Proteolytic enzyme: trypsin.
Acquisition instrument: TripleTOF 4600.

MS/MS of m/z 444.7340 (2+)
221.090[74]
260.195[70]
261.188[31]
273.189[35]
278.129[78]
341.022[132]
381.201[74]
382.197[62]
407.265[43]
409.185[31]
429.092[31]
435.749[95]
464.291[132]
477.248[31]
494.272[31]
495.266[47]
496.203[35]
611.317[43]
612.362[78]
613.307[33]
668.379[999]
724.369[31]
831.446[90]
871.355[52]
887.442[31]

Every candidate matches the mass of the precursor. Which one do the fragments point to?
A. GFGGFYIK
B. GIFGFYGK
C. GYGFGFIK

Candidate C. b and y ions that find a matching peak: 2 for A, 1 for B and 6 for C.

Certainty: almost certain
Assigned peaks: 260.195 -> y2 +IK, 407.265 -> y3 +F, 464.291 -> y4 +G, 668.379 -> y6 +GF, 831.446 -> y7 +Y, 221.090 -> b2 +GY, 409.185 -> internal-GFGF